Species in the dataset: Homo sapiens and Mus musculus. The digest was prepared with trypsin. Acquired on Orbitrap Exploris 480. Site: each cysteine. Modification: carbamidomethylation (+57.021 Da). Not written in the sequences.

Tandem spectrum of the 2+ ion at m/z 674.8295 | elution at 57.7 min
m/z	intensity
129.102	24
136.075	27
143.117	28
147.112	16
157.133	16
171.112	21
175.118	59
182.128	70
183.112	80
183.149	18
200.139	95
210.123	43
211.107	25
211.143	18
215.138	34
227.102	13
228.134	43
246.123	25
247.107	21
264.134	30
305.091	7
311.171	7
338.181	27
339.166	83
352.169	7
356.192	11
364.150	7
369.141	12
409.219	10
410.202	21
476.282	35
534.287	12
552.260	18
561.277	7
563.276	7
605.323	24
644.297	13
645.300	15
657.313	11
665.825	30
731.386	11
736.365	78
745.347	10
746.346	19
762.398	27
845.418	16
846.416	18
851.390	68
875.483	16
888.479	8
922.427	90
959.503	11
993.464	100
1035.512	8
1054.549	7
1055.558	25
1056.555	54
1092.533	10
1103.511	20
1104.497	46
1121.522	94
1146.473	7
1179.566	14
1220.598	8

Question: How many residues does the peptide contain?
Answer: 12 amino acid residues.

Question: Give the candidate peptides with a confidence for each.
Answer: {"QVQAADMESLTR": 0.99}

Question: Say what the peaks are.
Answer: y(1)+ 175.12, a(2)+ 200.14, b(2)-H2O+ 210.12, b(2)-NH3+ 211.11, internal LT 215.14, b(2)+ 228.13, b(3)-H2O+ 338.18, b(3)-NH3+ 339.17, b(3)+ 356.19, b(4)-H2O+ 409.22, b(4)-NH3+ 410.20, y(4)+ 476.28, y(10)-H2O++ 552.26, y(5)+ 605.32, precursor-H2O++ 665.83, y(6)+ 736.37, y(7)+ 851.39, y(8)+ 922.43, y(9)+ 993.46, y(10)-H2O+ 1103.51, y(10)-NH3+ 1104.50, y(10)+ 1121.52, y(11)+ 1220.60

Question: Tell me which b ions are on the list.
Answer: b2 and b3.

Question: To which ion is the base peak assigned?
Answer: The ion observed at m/z 993.464 is y(9)+. It represents the last 9 residues (AADMESLTR), charge 1+.